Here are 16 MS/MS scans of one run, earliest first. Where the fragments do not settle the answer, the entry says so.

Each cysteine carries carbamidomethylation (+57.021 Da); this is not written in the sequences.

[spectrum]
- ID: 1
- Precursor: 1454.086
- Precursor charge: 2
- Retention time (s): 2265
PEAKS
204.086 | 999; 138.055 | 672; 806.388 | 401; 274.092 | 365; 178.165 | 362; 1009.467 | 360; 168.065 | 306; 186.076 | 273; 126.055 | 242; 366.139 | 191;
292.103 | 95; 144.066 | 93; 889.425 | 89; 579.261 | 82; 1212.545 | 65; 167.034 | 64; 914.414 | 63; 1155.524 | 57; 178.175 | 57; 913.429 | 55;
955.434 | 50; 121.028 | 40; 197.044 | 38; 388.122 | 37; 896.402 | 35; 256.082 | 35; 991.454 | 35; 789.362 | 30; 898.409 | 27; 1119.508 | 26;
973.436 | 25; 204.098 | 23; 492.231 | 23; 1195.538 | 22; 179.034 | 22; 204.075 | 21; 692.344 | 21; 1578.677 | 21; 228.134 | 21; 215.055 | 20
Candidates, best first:
#1 N[Glycan:HexNAc5Hex4Fuc1NeuAc1]ISSEEK (fairly high, 90%)
Mods: an N-glycan of composition HexNAc5Hex4Fuc1NeuAc1 on N1
Share of listed intensity explained: 74%
Cleavages seen: 3 of 6
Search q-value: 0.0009
Measured neutral mass: 2906.157 Da
Stretches of unproven order: S4-K7
Peak annotations:
m/z 204.086: oxonium HexNAc
m/z 138.055: oxonium HexNAc fragment
m/z 806.388: Y0
m/z 274.092: oxonium NeuAc-H2O
m/z 1009.467: Y1
m/z 168.065: oxonium HexNAc-2H2O
m/z 186.076: oxonium HexNAc-H2O
m/z 366.139: oxonium HexHexNAc
m/z 292.103: oxonium NeuAc
m/z 144.066: oxonium HexNAc fragment
m/z 579.261: y5
m/z 1212.545: Y2
m/z 1155.524: Y1+Fuc
m/z 492.231: y4
m/z 692.344: y6
m/z 228.134: b2

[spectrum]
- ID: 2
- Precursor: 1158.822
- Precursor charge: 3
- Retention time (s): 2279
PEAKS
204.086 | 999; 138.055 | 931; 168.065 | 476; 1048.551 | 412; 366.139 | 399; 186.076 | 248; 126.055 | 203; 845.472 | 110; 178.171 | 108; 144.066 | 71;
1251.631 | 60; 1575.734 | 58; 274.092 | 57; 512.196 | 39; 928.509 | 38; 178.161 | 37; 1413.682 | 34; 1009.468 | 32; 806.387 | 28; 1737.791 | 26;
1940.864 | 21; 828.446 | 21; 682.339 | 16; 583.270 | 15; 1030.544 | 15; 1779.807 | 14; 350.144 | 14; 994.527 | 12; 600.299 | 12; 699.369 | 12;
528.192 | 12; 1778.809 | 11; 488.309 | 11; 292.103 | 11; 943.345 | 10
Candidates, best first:
#1 ANATIEVK with an N-glycan of about 2629 Da, composition not settled (fairly high, 90%)
Measured neutral mass: 3473.444 Da
Peak annotations:
m/z 204.086: oxonium HexNAc
m/z 138.055: oxonium HexNAc fragment
m/z 168.065: oxonium HexNAc-2H2O
m/z 1048.551: Y1
m/z 366.139: oxonium HexHexNAc
m/z 186.076: oxonium HexNAc-H2O
m/z 845.472: Y0
m/z 144.066: oxonium HexNAc fragment
m/z 1251.631: Y2
m/z 1575.734: Y4
m/z 512.196: oxonium HexHexNAcFuc
m/z 1413.682: Y3
m/z 1737.791: Y5
m/z 682.339: b7-NH3
m/z 583.270: b6-NH3
m/z 600.299: b6
m/z 699.369: b7
m/z 528.192: oxonium Hex2HexNAc
m/z 488.309: y4

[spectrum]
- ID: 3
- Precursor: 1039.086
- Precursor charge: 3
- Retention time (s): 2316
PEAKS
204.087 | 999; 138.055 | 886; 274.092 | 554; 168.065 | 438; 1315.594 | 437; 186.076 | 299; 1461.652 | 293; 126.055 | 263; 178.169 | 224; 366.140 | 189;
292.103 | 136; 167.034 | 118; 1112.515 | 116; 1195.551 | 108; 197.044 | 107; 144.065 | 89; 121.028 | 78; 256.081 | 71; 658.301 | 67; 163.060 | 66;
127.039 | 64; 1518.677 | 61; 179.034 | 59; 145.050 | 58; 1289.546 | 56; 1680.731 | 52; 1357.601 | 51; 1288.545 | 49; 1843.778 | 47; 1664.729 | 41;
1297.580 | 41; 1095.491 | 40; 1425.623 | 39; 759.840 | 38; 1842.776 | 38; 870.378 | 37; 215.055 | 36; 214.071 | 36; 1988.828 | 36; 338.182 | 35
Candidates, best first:
#1 KNASNMEYR with an N-glycan of about 2003 Da, composition not settled (fairly high, 90%)
Measured neutral mass: 3114.236 Da
Peak annotations:
m/z 204.087: oxonium HexNAc
m/z 138.055: oxonium HexNAc fragment
m/z 274.092: oxonium NeuAc-H2O
m/z 168.065: oxonium HexNAc-2H2O
m/z 1315.594: Y1
m/z 186.076: oxonium HexNAc-H2O
m/z 1461.652: Y1+Fuc
m/z 366.140: oxonium HexHexNAc
m/z 292.103: oxonium NeuAc
m/z 1112.515: Y0
m/z 144.065: oxonium HexNAc fragment
m/z 658.301: Y1++
m/z 1518.677: Y2
m/z 1680.731: Y3
m/z 1843.778: Y4 isotope
m/z 1664.729: Y2+Fuc
m/z 759.840: Y2++
m/z 1842.776: Y4
m/z 870.378: y7
m/z 338.182: y2

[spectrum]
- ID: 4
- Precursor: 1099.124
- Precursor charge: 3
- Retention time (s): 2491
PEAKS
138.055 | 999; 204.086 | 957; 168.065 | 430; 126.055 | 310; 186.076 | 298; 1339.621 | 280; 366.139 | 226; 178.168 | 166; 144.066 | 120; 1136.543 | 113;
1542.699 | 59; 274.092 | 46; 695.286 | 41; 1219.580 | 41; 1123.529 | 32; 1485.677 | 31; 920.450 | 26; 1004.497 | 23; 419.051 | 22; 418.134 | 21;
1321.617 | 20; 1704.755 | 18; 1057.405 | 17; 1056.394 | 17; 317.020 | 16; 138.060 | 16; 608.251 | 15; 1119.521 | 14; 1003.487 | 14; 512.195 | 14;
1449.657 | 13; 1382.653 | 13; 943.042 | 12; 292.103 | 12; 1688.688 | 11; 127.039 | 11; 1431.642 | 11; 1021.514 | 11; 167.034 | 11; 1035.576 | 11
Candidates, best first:
#1 ITNISSDDSGK, glycosylated (about 2159 Da of glycan, composition uncertain) (fairly high, 90%)
Measured neutral mass: 3294.350 Da
Peak annotations:
m/z 138.055: oxonium HexNAc fragment
m/z 204.086: oxonium HexNAc
m/z 168.065: oxonium HexNAc-2H2O
m/z 186.076: oxonium HexNAc-H2O
m/z 1339.621: Y1
m/z 366.139: oxonium HexHexNAc
m/z 144.066: oxonium HexNAc fragment
m/z 1136.543: Y0
m/z 1542.699: Y2
m/z 695.286: y7
m/z 1485.677: Y1+Fuc
m/z 1704.755: Y3
m/z 608.251: y6
m/z 512.195: oxonium HexHexNAcFuc

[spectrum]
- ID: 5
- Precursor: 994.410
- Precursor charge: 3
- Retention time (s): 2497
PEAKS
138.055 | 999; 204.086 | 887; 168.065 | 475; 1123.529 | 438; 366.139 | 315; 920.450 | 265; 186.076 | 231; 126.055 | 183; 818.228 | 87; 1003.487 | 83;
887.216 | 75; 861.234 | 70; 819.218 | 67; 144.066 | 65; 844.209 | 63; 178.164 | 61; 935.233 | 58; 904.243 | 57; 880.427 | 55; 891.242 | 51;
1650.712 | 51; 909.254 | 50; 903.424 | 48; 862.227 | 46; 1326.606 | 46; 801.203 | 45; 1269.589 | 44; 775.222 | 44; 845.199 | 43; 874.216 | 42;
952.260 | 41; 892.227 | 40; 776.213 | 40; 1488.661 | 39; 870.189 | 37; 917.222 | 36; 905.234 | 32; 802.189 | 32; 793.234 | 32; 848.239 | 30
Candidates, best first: not identified
Measured neutral mass: 2980.208 Da

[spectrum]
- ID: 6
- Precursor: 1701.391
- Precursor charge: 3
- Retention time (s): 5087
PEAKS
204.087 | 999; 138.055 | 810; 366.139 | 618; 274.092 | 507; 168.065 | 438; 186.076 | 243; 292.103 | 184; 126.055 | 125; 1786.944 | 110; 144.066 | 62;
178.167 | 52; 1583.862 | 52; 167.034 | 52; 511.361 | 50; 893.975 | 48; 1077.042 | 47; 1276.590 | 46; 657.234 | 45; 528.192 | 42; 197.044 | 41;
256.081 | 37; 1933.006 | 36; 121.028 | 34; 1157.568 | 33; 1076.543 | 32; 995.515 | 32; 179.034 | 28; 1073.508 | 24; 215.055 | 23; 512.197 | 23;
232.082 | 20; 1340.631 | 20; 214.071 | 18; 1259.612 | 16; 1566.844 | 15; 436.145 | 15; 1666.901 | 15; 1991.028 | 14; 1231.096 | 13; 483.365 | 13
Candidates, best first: unassigned
Measured neutral mass: 5101.151 Da

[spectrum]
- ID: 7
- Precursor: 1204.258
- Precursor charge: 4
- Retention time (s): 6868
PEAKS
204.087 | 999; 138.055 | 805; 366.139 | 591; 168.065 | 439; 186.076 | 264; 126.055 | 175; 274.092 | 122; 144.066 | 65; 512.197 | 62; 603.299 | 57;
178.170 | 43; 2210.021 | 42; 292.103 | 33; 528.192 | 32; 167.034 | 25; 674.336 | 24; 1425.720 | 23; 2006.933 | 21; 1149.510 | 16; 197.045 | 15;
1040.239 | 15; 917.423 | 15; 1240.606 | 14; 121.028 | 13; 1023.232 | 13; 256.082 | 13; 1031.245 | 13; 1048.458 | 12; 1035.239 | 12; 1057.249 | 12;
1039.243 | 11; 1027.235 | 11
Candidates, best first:
#1 AVISMLNETMNEAPEETK plus an N-glycan near 2807 Da; its composition is open (fairly high, 90%)
Measured neutral mass: 4813.003 Da
Peak annotations:
m/z 204.087: oxonium HexNAc
m/z 138.055: oxonium HexNAc fragment
m/z 366.139: oxonium HexHexNAc
m/z 168.065: oxonium HexNAc-2H2O
m/z 186.076: oxonium HexNAc-H2O
m/z 144.066: oxonium HexNAc fragment
m/z 512.197: oxonium HexHexNAcFuc
m/z 603.299: y5
m/z 2210.021: Y1
m/z 528.192: oxonium Hex2HexNAc
m/z 674.336: y6
m/z 2006.933: Y0
m/z 1149.510: y10
m/z 917.423: y8
m/z 1048.458: y9

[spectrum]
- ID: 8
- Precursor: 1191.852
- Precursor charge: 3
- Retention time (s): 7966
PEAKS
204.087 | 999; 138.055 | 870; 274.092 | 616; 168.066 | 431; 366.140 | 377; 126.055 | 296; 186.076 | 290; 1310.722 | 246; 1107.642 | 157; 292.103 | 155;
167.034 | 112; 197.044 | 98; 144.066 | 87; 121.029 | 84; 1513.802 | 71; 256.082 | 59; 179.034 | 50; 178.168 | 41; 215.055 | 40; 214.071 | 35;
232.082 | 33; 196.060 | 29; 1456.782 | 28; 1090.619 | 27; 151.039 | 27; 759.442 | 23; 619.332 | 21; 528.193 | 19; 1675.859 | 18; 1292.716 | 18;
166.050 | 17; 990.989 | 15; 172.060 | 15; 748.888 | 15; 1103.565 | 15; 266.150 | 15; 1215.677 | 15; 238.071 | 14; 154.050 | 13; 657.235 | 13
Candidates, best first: unassigned
Measured neutral mass: 3572.534 Da

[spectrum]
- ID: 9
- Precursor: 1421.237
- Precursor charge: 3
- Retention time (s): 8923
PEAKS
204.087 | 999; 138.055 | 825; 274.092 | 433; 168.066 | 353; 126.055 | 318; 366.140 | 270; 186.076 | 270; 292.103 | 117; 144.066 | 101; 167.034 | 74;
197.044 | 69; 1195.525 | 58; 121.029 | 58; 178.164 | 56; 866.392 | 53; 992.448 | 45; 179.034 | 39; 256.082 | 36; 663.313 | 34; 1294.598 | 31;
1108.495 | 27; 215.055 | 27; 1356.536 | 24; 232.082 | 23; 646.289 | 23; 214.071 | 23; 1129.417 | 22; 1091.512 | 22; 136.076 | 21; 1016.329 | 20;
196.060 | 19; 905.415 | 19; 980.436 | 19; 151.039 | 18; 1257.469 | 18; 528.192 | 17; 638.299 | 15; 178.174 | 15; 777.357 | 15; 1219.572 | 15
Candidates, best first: none found
Measured neutral mass: 4260.689 Da

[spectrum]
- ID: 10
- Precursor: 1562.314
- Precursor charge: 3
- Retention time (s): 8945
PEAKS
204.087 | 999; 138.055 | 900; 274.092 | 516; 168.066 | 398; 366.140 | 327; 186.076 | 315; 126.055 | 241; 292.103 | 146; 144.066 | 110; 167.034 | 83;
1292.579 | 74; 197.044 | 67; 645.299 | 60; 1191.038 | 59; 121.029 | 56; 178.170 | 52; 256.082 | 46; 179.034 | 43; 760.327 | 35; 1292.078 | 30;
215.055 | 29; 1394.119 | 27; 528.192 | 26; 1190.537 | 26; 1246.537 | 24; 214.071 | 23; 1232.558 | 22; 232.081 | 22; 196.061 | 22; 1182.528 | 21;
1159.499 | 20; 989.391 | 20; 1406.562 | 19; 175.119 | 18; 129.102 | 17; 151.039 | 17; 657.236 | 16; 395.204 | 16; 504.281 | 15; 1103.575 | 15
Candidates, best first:
#1 FKLDWLGNCSGLNDDSYGYR plus an N-glycan near 2305 Da; its composition is open (fairly high, 90%)
Measured neutral mass: 4683.920 Da
Peak annotations:
m/z 204.087: oxonium HexNAc
m/z 138.055: oxonium HexNAc fragment
m/z 168.066: oxonium HexNAc-2H2O
m/z 366.140: oxonium HexHexNAc
m/z 186.076: oxonium HexNAc-H2O
m/z 144.066: oxonium HexNAc fragment
m/z 1292.579: Y1++ isotope
m/z 645.299: y5
m/z 1191.038: Y0++ isotope
m/z 760.327: y6
m/z 1292.078: Y1++
m/z 528.192: oxonium Hex2HexNAc
m/z 1190.537: Y0++
m/z 1246.537: y11
m/z 1159.499: y10
m/z 989.391: y8
m/z 1406.562: y12
m/z 175.119: y1
m/z 395.204: y3
m/z 504.281: b4

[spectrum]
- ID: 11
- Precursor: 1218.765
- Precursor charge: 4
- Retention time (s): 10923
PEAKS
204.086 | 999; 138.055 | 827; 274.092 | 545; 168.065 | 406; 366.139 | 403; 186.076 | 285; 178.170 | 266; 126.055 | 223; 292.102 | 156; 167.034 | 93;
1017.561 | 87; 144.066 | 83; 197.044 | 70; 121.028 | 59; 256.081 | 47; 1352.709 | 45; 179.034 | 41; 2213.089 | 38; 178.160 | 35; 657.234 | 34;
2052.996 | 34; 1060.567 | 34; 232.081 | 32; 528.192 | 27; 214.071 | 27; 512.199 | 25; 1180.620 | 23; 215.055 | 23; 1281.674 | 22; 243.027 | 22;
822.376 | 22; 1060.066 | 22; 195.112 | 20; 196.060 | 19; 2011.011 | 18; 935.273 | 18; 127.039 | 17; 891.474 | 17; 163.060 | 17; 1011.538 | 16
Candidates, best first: unassigned
Measured neutral mass: 4871.031 Da

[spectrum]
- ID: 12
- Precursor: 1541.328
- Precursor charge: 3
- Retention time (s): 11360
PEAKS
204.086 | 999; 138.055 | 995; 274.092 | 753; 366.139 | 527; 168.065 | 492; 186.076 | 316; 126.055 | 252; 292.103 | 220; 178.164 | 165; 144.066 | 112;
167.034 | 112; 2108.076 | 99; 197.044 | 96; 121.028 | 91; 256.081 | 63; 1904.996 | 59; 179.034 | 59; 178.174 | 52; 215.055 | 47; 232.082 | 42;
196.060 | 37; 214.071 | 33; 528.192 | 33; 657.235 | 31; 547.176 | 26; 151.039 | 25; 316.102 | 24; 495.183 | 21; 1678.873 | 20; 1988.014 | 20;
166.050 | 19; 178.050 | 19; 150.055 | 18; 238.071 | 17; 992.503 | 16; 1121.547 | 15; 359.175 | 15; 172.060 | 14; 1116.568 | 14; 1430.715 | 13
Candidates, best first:
#1 LMNAPLYLAEWQN[Glycan:HexNAc5Hex6Fuc1NeuAc2]ITK at M+1 (fairly high, 90%)
Mods: an N-glycan of composition HexNAc5Hex6Fuc1NeuAc2 on N13
Share of listed intensity explained: 78%
Cleavages seen: 3 of 15
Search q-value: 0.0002
Measured neutral mass: 4620.962 Da (M+1 peak)
Stretches of unproven order: L1-N3, A4-E10, W11-Q12, N13-K16
Peak annotations:
m/z 204.086: oxonium HexNAc
m/z 138.055: oxonium HexNAc fragment
m/z 274.092: oxonium NeuAc-H2O
m/z 366.139: oxonium HexHexNAc
m/z 168.065: oxonium HexNAc-2H2O
m/z 186.076: oxonium HexNAc-H2O
m/z 292.103: oxonium NeuAc
m/z 144.066: oxonium HexNAc fragment
m/z 2108.076: Y1
m/z 1904.996: Y0
m/z 528.192: oxonium Hex2HexNAc
m/z 657.235: oxonium HexHexNAcNeuAc
m/z 359.175: b3
m/z 1116.568: b10
m/z 1430.715: b12

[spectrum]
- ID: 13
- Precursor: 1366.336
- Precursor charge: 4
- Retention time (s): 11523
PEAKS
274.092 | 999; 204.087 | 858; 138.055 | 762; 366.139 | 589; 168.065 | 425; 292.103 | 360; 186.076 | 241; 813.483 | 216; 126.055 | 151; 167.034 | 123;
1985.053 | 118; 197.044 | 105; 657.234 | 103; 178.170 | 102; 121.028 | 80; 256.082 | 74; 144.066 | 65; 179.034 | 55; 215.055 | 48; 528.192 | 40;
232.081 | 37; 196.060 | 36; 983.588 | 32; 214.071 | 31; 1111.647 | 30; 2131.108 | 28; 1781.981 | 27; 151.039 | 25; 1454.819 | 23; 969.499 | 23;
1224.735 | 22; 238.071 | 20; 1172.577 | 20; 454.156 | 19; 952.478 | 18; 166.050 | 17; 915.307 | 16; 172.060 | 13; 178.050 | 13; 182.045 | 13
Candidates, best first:
#1 NNVTEIQGIPGAASGLIK plus an N-glycan near 3680 Da; its composition is open (fairly high, 90%)
Measured neutral mass: 5461.315 Da
Peak annotations:
m/z 274.092: oxonium NeuAc-H2O
m/z 204.087: oxonium HexNAc
m/z 138.055: oxonium HexNAc fragment
m/z 366.139: oxonium HexHexNAc
m/z 168.065: oxonium HexNAc-2H2O
m/z 292.103: oxonium NeuAc
m/z 186.076: oxonium HexNAc-H2O
m/z 813.483: y9
m/z 1985.053: Y1
m/z 657.234: oxonium HexHexNAcNeuAc
m/z 144.066: oxonium HexNAc fragment
m/z 528.192: oxonium Hex2HexNAc
m/z 983.588: y11
m/z 1111.647: y12
m/z 2131.108: Y1+Fuc
m/z 1781.981: Y0
m/z 1454.819: y15
m/z 969.499: b9
m/z 1224.735: y13
m/z 952.478: b9-NH3

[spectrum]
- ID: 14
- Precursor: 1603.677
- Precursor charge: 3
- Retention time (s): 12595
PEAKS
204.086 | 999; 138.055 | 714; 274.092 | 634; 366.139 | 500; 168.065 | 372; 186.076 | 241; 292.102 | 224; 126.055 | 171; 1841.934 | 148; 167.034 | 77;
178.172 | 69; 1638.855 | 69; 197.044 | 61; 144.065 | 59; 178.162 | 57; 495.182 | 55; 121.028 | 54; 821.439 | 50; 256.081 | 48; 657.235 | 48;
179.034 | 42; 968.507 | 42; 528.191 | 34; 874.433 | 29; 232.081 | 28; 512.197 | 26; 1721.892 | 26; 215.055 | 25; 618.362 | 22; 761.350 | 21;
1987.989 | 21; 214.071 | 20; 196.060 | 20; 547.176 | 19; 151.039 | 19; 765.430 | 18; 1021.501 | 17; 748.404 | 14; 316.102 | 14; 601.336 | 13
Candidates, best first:
#1 MTQESALIFPFLNK with an N-glycan of about 3170 Da, composition not settled (fairly high, 90%)
Measured neutral mass: 4808.009 Da
Peak annotations:
m/z 204.086: oxonium HexNAc
m/z 138.055: oxonium HexNAc fragment
m/z 274.092: oxonium NeuAc-H2O
m/z 366.139: oxonium HexHexNAc
m/z 168.065: oxonium HexNAc-2H2O
m/z 186.076: oxonium HexNAc-H2O
m/z 292.102: oxonium NeuAc
m/z 1841.934: Y1
m/z 1638.855: Y0
m/z 144.065: oxonium HexNAc fragment
m/z 657.235: oxonium HexHexNAcNeuAc
m/z 528.191: oxonium Hex2HexNAc
m/z 874.433: b8
m/z 512.197: oxonium HexHexNAcFuc
m/z 618.362: y5
m/z 761.350: b7
m/z 1987.989: Y1+Fuc
m/z 765.430: y6
m/z 1021.501: b9
m/z 748.404: y6-NH3
m/z 601.336: y5-NH3

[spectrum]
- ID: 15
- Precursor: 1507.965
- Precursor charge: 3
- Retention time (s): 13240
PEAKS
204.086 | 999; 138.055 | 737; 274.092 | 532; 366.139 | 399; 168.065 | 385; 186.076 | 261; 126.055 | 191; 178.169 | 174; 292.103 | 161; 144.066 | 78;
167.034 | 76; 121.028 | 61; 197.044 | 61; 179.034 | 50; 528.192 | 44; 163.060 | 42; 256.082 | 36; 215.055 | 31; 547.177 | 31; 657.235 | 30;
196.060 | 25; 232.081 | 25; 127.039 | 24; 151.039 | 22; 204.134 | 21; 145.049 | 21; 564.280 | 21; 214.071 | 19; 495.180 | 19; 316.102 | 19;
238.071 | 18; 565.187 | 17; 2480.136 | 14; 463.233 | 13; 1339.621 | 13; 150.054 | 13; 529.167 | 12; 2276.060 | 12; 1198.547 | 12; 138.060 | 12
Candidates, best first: unassigned
Measured neutral mass: 4520.873 Da

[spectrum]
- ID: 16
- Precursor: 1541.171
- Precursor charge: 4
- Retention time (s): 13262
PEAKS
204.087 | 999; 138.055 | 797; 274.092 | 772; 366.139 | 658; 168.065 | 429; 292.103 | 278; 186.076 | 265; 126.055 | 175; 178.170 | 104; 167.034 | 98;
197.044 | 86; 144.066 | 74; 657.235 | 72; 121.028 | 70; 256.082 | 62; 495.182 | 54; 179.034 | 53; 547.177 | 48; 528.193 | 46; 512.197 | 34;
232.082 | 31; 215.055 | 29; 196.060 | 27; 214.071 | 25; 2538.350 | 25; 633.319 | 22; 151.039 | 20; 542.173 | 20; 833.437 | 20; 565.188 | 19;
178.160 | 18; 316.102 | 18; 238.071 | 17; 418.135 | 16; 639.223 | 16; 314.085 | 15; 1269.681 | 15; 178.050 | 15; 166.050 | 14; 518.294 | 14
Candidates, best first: none found
Measured neutral mass: 6160.655 Da

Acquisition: Recorded for this sample: organism: Mus musculus; material: brain; treatment: untreated; extract: C18 desalting, MAX then HILIC glycopeptide enrichment. Enzymatic digestion was performed using trypsin. Instrument and fragmentation method: Orbitrap Fusion Lumos, HCD.